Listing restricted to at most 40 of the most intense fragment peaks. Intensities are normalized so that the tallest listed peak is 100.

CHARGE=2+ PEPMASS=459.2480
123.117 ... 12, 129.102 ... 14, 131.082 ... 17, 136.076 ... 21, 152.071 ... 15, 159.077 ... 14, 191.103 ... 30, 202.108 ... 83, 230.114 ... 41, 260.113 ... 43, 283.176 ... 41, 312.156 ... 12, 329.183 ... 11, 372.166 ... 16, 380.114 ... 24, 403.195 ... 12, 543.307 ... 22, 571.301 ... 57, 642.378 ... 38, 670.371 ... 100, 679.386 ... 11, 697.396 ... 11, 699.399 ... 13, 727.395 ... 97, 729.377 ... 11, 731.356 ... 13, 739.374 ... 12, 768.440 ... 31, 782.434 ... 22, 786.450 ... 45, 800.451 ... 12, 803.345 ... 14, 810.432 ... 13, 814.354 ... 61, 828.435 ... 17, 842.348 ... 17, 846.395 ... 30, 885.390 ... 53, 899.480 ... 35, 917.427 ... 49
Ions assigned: [(191.103, "y2 +TA"), (786.450, "y8"), (571.301, "b5"), (670.371, "b6 +V"), (727.395, "b7 +G"), (828.435, "b8 +T"), (230.114, "y3-H2O"), (329.183, "y4-H2O"), (768.440, "y8-H2O"), (810.432, "b8-H2O"), (543.307, "a5"), (642.378, "a6"), (699.399, "a7"), (800.451, "a8")]
Candidates, best first:
#1 MPRSVVGTA	confident
Modified residues: none
Chemical formula: C38H68N12O12S
Monoisotopic mass: 916.4800 Da
Precursor error: +1.5 ppm
Explained intensity: 44%
Bond coverage: 5 of 8
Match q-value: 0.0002
Organism: Homo sapiens
Measured neutral mass: 916.481 Da

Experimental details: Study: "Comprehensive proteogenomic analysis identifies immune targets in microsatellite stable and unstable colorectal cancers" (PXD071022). The sample material stems from Homo sapiens. Sample details: material: primary tumor tissue (colon); clinical group: colorectal adenocarcinoma; extract: HLA class I peptides (W6/32 immunoprecipitation). Take into account that no protease digestion was applied to these peptides. Spectra were acquired on Orbitrap Ascend.